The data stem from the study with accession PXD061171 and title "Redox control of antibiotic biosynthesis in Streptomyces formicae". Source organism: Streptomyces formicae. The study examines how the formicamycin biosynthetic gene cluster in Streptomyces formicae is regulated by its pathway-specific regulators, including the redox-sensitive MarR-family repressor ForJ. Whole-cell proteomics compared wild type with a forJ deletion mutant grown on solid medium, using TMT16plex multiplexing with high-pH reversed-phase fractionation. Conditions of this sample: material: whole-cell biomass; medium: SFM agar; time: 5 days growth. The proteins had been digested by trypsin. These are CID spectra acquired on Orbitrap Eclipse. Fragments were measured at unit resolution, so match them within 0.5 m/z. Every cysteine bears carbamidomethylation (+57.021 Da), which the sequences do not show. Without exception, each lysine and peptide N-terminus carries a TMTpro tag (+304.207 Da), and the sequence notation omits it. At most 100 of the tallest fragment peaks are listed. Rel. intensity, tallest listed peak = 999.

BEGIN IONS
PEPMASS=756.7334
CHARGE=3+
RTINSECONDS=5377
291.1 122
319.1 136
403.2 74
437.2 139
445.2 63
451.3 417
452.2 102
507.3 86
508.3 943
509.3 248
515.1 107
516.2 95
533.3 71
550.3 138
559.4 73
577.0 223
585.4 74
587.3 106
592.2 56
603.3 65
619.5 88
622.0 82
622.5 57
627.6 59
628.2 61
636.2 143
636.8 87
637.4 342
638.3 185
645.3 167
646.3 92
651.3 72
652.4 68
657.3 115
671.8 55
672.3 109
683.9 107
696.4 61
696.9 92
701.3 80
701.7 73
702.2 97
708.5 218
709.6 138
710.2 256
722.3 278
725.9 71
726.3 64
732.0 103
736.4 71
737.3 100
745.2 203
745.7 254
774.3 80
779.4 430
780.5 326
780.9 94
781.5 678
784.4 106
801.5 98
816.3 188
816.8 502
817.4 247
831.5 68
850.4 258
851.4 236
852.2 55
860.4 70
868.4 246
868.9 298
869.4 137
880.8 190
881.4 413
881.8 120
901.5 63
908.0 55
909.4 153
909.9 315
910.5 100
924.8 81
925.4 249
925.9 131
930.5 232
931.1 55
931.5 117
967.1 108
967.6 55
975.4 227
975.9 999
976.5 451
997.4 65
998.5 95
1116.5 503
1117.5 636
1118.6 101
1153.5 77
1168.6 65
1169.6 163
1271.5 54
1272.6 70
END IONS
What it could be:
* EVAYYWPEFAAEGK | firm, 99%
Precursor error: +1.1 ppm
Explained intensity: 32%
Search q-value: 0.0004
From protein: Putative esterase (KY5_2483, A0A291Q6Z8)
Residues: 89-102
Neutral mass: 2267.178 Da
Peak labels: 319.1 y3(2+), 451.3 y1, 452.2 y1 13C, 508.3 y2, 509.3 y2 13C, 533.3 b2, 577.0 y8(2+), 637.4 y3, 638.3 y3 13C, 672.3 b8(2+), 708.5 y4, 736.4 b9-18(2+), 779.4 y5, 780.9 b10(2+), 816.8 b11(2+), 868.9 y12(2+), 881.4 b12(2+), 930.5 b5, 1116.5 b6